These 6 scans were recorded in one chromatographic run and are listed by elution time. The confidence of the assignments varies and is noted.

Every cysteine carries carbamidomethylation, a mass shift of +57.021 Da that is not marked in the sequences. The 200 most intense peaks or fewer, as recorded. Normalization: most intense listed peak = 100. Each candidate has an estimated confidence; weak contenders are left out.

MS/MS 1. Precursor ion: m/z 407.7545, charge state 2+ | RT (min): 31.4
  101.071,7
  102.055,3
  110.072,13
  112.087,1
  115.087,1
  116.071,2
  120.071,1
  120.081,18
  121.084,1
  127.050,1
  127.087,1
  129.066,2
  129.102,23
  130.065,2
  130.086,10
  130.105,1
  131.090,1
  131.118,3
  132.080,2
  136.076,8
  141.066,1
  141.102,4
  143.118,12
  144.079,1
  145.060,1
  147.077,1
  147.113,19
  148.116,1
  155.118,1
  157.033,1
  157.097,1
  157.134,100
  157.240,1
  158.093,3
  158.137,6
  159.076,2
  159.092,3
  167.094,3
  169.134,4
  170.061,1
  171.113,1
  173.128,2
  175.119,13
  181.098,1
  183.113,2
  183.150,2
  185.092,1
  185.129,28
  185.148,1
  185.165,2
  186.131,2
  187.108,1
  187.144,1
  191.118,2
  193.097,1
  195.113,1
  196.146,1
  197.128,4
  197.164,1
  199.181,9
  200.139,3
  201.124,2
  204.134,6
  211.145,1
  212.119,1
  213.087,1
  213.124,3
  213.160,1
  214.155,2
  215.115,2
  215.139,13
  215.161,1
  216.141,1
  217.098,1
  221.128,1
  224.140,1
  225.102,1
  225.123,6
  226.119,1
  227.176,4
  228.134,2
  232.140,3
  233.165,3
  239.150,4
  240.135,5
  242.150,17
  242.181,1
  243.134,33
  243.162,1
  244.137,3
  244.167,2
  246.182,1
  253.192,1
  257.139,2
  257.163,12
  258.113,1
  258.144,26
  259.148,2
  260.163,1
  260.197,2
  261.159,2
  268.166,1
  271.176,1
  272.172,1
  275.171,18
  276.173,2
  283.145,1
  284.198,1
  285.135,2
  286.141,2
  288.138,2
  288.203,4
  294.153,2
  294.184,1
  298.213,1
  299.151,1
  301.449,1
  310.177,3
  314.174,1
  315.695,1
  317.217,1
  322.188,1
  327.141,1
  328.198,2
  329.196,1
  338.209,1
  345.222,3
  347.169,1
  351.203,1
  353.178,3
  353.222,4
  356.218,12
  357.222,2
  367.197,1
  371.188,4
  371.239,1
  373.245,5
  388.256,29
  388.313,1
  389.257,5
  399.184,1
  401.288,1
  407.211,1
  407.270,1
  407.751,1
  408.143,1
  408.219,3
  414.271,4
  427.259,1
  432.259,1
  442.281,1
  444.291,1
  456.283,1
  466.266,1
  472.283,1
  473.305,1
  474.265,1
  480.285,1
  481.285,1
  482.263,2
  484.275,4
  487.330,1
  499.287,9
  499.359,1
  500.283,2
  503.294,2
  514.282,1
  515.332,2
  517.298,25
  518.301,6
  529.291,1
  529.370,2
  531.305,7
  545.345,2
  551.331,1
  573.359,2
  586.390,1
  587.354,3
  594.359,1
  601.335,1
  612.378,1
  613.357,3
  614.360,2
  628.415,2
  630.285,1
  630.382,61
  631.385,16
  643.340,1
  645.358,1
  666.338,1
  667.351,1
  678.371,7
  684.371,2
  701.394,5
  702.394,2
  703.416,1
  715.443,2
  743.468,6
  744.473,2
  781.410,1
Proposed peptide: ALLELQK 95%
Calculated monoisotopic mass: 813.4960 Da; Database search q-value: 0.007; Protein's organism: Equus caballus; Residues the ladder does not order: none
Identified fragments:
immonium Q: 101.071
immonium E: 102.055
y1-H2O: 129.102
y1-NH3: 130.086
y1-H2O 13C: 130.105
y1-NH3 13C: 131.090
y1: 147.113
y1 13C: 148.116
a2: 157.134
a2 13C: 158.137
b2: 185.129
b2 13C: 186.131
int LL-CO: 199.181
int LQ-CO: 214.155
int LE-CO: 215.139
int LE-CO 13C: 216.141
int LE-H2O: 225.123
int LL: 227.176
int LQ: 242.150
int LE: 243.134
int LE 13C: 244.137
y2-H2O: 257.163
y2-NH3: 258.144
y2-NH3 13C: 259.148
y2: 275.171
y2 13C: 276.173
b3: 298.213
y5++: 315.695
int LLE-H2O: 338.209
int LLE: 356.218
int LLE 13C: 357.222
y3: 388.256
y3 13C: 389.257
b4: 427.259
int LELQ: 484.275
y4-H2O: 499.287
y4: 517.298
y4 13C: 518.301
y5-H2O: 612.378
y5-NH3: 613.357
y5-NH3 13C: 614.360
y5: 630.382
y5 13C: 631.385
y6: 743.468
y6 13C: 744.473

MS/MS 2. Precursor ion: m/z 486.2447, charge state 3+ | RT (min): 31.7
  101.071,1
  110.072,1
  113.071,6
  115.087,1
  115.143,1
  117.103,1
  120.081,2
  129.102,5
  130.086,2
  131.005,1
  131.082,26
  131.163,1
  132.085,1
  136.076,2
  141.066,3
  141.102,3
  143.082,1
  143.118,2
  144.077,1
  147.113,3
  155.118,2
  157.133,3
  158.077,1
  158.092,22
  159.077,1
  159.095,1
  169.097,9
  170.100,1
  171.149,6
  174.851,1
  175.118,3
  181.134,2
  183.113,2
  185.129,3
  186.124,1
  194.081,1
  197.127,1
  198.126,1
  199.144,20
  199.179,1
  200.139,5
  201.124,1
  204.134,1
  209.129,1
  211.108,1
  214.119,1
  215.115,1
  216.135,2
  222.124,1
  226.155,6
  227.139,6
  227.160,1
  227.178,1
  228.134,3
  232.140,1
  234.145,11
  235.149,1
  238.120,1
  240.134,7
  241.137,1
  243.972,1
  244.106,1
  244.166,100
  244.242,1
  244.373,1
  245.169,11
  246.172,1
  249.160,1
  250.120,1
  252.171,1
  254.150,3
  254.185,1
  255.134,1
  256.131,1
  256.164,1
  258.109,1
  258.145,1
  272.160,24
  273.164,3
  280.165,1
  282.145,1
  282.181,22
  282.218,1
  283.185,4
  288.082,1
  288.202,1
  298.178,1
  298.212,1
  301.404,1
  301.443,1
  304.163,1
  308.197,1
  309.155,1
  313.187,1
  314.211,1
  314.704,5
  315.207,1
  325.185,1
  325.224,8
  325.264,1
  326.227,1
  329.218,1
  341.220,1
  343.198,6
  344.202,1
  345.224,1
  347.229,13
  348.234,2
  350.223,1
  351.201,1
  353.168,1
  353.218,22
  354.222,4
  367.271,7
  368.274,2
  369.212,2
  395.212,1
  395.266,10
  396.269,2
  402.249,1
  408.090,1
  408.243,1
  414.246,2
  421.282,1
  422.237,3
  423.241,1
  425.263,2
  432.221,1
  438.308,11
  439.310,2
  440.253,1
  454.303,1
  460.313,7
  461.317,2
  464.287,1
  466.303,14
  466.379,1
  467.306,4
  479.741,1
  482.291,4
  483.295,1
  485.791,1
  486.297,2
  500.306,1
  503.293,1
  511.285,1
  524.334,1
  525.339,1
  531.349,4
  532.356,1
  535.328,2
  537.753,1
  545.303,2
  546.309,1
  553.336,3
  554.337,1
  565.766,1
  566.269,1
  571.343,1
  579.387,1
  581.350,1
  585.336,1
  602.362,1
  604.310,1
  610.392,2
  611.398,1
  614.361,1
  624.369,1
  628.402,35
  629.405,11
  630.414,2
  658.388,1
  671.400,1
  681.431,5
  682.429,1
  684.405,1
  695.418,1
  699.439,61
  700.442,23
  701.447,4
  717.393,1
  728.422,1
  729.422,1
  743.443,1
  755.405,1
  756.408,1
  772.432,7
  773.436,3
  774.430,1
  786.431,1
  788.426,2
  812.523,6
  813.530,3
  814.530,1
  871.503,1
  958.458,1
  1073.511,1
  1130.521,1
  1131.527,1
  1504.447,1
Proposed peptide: none found

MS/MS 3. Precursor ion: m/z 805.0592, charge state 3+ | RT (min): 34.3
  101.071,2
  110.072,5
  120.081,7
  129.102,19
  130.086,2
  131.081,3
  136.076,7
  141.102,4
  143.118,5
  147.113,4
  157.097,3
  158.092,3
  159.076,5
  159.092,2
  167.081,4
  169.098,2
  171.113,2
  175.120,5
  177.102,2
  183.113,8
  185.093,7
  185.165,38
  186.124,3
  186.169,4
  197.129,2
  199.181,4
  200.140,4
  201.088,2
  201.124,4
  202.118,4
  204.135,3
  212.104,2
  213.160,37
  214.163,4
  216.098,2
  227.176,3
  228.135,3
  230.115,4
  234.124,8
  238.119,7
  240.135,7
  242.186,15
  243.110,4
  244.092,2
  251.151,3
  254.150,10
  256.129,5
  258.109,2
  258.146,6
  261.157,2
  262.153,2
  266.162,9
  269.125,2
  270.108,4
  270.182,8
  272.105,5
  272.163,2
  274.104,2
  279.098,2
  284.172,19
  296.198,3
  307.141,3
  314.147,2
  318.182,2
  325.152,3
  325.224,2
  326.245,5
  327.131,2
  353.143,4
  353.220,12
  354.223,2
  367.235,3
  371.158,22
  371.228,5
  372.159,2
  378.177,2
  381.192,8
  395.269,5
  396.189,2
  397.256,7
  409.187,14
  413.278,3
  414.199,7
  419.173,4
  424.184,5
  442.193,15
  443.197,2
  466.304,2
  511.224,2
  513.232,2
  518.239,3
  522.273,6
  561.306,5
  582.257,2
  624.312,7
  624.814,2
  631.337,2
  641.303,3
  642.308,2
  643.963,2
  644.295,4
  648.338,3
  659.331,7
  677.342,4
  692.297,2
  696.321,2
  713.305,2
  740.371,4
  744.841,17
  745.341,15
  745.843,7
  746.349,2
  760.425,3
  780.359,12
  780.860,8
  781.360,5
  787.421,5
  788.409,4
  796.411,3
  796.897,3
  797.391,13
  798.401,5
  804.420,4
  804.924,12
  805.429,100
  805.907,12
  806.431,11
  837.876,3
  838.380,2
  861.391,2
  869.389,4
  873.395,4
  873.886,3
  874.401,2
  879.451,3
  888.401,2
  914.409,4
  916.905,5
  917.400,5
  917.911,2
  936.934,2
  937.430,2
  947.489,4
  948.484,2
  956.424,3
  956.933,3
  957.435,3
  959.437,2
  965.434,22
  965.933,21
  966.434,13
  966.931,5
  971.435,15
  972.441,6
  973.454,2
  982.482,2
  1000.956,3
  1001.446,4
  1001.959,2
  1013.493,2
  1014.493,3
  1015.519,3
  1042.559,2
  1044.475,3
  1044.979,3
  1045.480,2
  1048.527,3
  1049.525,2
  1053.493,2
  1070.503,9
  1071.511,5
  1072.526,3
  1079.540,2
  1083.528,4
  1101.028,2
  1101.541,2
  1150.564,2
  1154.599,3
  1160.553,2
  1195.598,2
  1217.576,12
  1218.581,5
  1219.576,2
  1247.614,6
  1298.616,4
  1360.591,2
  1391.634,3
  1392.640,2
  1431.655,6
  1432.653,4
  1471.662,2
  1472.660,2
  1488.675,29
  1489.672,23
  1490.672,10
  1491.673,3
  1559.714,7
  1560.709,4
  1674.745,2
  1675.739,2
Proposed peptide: not identified

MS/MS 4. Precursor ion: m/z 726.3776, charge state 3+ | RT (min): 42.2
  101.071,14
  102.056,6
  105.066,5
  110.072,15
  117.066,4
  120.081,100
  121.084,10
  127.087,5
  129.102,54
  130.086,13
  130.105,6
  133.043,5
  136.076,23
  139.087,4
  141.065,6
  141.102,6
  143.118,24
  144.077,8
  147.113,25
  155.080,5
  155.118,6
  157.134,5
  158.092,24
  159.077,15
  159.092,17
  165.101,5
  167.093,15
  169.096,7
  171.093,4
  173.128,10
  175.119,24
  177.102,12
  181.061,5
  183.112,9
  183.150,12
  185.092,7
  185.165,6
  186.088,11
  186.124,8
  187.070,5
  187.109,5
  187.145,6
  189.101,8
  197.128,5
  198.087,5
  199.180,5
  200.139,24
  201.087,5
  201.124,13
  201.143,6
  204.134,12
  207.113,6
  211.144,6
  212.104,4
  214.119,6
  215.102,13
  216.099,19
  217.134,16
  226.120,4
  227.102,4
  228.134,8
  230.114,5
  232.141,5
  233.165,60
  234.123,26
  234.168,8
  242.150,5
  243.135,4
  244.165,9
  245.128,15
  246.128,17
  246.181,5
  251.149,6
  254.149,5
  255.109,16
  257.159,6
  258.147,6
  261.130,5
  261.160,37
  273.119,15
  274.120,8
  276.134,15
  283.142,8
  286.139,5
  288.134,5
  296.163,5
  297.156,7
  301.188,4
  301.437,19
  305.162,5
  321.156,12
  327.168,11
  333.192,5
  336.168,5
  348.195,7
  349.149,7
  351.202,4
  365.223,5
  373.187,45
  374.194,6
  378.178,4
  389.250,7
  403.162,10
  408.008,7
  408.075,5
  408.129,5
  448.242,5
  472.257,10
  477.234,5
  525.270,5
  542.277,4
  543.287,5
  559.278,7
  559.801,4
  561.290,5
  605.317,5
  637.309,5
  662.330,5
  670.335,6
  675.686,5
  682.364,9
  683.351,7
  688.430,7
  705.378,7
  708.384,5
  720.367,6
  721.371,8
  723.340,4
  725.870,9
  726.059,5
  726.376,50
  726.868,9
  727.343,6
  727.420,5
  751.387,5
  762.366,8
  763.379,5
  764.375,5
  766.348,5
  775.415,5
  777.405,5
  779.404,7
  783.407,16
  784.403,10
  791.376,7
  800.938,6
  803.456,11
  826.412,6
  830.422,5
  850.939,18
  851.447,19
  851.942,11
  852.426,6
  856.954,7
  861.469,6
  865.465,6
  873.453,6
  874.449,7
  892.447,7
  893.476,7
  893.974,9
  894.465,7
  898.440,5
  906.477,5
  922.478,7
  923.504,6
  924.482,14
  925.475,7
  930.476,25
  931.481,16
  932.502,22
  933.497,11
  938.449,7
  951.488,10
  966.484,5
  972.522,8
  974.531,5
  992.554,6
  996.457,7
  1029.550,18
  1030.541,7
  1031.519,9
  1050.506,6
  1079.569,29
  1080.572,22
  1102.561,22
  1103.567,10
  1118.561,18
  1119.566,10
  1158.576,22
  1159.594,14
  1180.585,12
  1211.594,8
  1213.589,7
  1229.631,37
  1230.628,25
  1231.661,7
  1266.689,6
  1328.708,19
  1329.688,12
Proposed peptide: unidentified

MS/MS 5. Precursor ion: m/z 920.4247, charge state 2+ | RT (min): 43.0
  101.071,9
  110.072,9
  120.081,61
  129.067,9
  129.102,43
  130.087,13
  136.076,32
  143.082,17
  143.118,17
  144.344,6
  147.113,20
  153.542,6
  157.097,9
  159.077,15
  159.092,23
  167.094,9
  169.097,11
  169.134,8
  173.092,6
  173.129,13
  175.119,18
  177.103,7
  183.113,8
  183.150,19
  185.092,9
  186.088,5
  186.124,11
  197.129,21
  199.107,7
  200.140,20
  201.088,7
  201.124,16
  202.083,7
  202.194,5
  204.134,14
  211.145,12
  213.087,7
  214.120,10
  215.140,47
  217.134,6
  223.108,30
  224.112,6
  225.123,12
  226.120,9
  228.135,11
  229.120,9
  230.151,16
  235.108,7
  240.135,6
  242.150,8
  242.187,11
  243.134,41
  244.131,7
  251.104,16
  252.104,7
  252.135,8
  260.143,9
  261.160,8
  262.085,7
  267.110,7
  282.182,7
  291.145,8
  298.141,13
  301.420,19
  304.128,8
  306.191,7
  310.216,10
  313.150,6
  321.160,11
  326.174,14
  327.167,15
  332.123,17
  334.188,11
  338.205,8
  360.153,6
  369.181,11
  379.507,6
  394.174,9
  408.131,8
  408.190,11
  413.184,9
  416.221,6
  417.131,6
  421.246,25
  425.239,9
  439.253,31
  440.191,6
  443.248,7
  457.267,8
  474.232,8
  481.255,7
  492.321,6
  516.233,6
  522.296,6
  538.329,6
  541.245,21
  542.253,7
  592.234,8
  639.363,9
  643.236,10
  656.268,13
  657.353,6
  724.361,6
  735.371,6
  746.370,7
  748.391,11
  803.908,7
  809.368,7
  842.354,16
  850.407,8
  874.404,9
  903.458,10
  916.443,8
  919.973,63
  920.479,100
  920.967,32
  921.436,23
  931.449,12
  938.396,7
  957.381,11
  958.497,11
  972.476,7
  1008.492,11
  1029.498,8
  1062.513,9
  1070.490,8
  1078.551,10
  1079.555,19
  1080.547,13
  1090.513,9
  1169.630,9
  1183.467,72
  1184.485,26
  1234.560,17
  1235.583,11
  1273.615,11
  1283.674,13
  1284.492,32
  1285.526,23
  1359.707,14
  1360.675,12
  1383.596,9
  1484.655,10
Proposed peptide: ELLTVTPEDWDFCSK 99%
Calculated monoisotopic mass: 1838.8397 Da; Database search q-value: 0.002; Protein's organism: Equus caballus; Residues the ladder does not order: E1-L2, V5-T6, P7-E8, C13-S14
Identified fragments:
immonium F: 120.081
y1-H2O: 129.102
y1-NH3: 130.087
y1: 147.113
immonium W: 159.092
a2: 215.140
b2-H2O: 225.123
b2: 243.134
b3-H2O: 338.205
y3: 394.174
b4-H2O: 439.253
b4: 457.267
b5-H2O: 538.329
y4: 541.245
y9++: 592.234
b6-H2O: 639.363
int PEDWD: 643.236
y5: 656.268
y6: 842.354
y7: 957.381
y9: 1183.467
y11: 1383.596
y12: 1484.655

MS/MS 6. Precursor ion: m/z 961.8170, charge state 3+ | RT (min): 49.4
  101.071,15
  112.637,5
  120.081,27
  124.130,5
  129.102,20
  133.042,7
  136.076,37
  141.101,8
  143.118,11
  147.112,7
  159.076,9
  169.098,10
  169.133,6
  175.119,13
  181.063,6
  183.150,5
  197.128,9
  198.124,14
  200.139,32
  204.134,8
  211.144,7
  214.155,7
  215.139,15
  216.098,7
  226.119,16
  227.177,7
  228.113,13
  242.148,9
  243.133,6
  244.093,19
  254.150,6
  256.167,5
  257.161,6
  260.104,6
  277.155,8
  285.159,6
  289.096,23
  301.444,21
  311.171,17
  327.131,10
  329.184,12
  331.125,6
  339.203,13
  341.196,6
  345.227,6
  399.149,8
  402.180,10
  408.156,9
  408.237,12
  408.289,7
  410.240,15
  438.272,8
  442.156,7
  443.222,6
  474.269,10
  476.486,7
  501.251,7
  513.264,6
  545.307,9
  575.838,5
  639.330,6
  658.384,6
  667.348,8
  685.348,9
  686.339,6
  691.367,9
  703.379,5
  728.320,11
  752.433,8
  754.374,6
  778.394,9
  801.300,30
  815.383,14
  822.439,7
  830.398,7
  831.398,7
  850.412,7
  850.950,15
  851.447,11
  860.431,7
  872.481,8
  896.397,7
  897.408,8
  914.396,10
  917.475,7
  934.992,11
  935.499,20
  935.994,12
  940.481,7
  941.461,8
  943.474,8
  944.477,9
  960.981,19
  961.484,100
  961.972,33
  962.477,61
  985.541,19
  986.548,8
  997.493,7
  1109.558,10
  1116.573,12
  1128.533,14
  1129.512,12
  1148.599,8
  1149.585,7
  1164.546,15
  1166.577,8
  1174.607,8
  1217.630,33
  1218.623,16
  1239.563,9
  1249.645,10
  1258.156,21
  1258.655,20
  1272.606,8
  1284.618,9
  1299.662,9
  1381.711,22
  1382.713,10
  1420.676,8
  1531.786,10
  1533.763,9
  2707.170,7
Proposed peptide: unidentified

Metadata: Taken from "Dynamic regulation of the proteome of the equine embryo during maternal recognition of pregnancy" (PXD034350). The sample material stems from Equus caballus. The study examines how the proteome and transcriptome of the equine embryo change during maternal recognition of pregnancy. Embryos were collected by uterine flushing from mares on days 10 to 13 after ovulation, and proteins were compared mainly between small (≤5 mm) and large (≥7 mm) embryos. The sample: material: embryo (conceptus). Protease: trypsin. The spectra come from Q Exactive HF, and fragmentation was by HCD.